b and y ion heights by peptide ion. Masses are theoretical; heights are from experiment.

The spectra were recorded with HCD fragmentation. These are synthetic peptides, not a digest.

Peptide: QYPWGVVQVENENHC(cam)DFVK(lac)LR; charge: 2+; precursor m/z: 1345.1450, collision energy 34
175.12	78	y1
292.13	31	b2
488.32	74	y3
734.46	100	y5
849.48	71	y6

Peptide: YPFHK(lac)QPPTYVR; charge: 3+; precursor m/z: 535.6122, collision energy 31
175.12	58	y1
219.13	1	y3++
261.12	10	b2
273.13	2	b4++
274.19	3	y2
318.18	26	y5++
366.71	87	y6++
373.19	11	b5++
408.19	4	b3
430.73	2	y7++
437.22	29	b6++
485.74	3	b7++
534.27	2	b8++
538.30	24	y4
545.25	11	b4
599.32	21	y9++
635.35	90	y5
666.32	3	b10++
672.86	7	y10++
721.38	25	y11++
732.40	100	y6
745.37	12	b5
860.46	10	y7
873.43	29	b6
970.48	1	b7
1060.58	11	y8
1197.64	1	y9

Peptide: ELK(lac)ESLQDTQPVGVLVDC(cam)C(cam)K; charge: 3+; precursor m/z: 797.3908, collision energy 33
147.11	100	y1
243.13	55	b2
330.17	72	b5++
443.25	75	b3
508.25	11	b8++
572.29	36	b4
659.32	33	b5
772.41	22	b6
1116.54	31	b9

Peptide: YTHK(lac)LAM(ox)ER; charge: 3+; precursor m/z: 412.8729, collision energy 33
175.12	100	y1
301.65	12	b4++
304.16	52	y2
402.18	40	b3
451.20	58	y3
486.75	45	y7++
522.23	88	y4
537.27	12	y8++
602.29	37	b4
635.32	40	y5
835.43	52	y6

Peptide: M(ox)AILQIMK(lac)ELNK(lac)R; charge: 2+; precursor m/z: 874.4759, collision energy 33
175.12	13	y1
219.08	41	b2
332.16	73	b3
375.24	6	y2
445.25	8	b4
489.28	11	y3
531.78	4	y7++
573.31	9	b5
602.36	16	y4
630.34	2	b10++
686.39	5	b6
731.40	18	y5
931.52	25	y6
1062.56	100	y7
1175.65	52	y8
1303.70	50	y9
1416.79	60	y10
1529.87	7	y11

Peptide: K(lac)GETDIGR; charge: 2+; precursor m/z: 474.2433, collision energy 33
175.12	43	y1
232.14	18	y2
258.14	24	b2
345.22	55	y3
358.68	1	b6++
387.19	23	b3
460.25	20	y4
488.24	3	b4
561.30	42	y5
603.26	4	b5
690.34	36	y6
716.35	1	b6
747.36	100	y7